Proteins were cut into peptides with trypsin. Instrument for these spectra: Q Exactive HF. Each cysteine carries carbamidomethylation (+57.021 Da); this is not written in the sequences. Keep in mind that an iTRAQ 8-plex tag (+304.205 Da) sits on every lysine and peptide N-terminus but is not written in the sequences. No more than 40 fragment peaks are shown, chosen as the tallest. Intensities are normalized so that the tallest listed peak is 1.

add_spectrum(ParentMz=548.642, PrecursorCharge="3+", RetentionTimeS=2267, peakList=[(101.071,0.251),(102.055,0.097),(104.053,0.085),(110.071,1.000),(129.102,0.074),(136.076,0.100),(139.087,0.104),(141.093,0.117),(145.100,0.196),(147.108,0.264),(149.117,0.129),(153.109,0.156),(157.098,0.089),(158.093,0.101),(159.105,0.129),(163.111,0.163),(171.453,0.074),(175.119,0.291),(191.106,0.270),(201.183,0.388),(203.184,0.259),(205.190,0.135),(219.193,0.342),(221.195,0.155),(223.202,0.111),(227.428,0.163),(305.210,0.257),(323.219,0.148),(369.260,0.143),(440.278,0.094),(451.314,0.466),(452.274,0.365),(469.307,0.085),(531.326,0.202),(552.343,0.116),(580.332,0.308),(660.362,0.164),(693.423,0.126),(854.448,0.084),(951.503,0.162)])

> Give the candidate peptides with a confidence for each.
FQLPGHEAATLR - 0.99

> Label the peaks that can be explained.
101.071  imm. Q
102.055  imm. E
110.071  imm. H
158.093  y1-NH3
175.119  y1
305.210  whole tag
452.274  b1
531.326  y5
552.343  a2
580.332  b2
660.362  y6
693.423  b3
854.448  y8
951.503  y9

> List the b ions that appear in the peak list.
b1, b2 and b3.

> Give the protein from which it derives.
Zinc finger and BTB domain containing 12 (ZBTB12, A0A8C2S6W8), residues 10 to 21.

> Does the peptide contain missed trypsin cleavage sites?
There are none.

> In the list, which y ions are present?
y1, y5, y6, y8 and y9.